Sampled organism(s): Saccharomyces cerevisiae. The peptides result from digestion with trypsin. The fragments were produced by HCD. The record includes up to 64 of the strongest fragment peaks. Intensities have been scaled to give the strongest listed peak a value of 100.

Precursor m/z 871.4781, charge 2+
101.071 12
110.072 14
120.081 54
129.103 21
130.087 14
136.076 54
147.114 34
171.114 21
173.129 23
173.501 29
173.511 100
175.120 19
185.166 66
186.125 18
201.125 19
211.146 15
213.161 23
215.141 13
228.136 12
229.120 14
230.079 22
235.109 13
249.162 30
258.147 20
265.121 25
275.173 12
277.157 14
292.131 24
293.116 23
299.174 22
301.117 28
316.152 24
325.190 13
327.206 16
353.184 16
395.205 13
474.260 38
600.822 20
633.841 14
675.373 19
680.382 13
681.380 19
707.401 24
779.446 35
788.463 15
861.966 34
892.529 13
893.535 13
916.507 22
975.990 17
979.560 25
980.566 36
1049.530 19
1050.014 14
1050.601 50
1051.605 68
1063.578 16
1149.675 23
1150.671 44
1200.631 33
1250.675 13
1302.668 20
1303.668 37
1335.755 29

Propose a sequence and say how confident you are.
SIDILHFIDTLPTEK
P(correct): 99%

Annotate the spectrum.
120.081: imm(F), 474.260: y4, 147.114: y1, 1200.631: y10, 316.152: b3, 173.129: a2, 916.507: y8, 129.103: y1-H2O, 258.147: y2-H2O, 600.822: y10++, 201.125: b2, 1063.578: y9, 130.087: y1-NH3, 110.072: imm(H), 1250.675: b11-H2O
Likely also present: EYLGQVASIVATIGYR [z=2] - 175.120: y1, 293.116: b2, 395.205: y3, 680.382: y6, 779.446: y7, 892.529: y8, 979.560: y9, 1050.601: y10, 1149.675: y11